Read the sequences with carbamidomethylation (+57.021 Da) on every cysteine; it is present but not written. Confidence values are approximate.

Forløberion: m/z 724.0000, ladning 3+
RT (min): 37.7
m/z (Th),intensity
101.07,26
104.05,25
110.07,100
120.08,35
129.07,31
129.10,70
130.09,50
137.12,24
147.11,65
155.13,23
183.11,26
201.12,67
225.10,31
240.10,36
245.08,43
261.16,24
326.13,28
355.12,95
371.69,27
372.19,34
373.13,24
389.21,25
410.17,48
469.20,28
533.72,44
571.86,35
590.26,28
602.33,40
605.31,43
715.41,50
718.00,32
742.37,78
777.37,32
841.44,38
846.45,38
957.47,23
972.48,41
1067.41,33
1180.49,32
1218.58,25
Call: Q(deam)QDMISHDELMVHEETVK - about even, 55%; or QQ(deam)DMISHDELMVHEETVK - less likely, 30%; or QQDMISHDELMVHEETVK via the M+1 peak - less likely, 5%
Protein's organism: Homo sapiens
What each peak is, assuming the first: imm H = 110.07, b(3)-H2O = 355.12, y(6) = 742.37, y(1)-H2O = 129.10, int. IS = 201.12, y(1) = 147.11, y(1)-NH3 = 130.09, int. DE = 245.08, y(5) = 605.31, y(8) = 972.48, y(7) = 841.44, b(2)-H2O = 240.10, b(9)-H2O = 1067.41, precursor-H2O^3 = 718.00, b(10)-H2O = 1180.49, y(13)^2 = 777.37, int. SH = 225.10, y(6)^2 = 371.69, int. IS-H2O = 183.11, imm Q = 101.07, imm M = 104.05, b(3) = 373.13

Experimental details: The origin of the sample is Homo sapiens. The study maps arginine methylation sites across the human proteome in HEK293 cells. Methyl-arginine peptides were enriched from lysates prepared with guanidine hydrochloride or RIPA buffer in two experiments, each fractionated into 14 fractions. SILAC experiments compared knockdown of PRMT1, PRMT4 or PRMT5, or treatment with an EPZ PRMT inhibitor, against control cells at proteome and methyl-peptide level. The digestion used trypsin. MS/MS fragmentation: HCD.